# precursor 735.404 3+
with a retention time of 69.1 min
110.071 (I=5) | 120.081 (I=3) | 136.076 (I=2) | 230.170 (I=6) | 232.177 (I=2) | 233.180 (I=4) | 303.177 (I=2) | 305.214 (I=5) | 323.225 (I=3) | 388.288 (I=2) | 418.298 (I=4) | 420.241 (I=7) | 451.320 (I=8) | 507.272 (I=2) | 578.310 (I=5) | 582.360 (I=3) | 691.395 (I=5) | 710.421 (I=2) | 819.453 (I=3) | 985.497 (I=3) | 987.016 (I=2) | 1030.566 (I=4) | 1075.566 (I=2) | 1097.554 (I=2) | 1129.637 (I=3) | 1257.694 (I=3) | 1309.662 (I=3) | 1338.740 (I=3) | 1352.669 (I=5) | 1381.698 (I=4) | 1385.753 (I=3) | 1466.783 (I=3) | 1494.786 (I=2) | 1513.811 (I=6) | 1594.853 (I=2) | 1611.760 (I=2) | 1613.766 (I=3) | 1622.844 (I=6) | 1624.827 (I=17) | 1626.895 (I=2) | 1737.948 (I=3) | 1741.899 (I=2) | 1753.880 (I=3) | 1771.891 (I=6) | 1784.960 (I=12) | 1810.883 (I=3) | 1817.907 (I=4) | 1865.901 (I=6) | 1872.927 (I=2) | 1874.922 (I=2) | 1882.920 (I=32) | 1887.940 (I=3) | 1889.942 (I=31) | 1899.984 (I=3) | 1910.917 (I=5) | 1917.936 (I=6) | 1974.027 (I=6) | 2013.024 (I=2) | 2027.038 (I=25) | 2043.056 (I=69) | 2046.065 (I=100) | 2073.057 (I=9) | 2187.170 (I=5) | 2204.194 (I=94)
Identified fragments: nothing assigned
Top candidate: unknown

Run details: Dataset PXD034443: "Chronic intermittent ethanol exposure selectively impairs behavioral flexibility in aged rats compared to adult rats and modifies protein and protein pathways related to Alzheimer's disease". The material is from Rattus norvegicus. Conditions of this sample: material: hippocampus; time: aged (70 weeks old at start); tmt mix: ethanol gavage and water gavage rats; fraction: 17. Peptides were produced with trypsin as the protease. Which instrument? Q Exactive HF.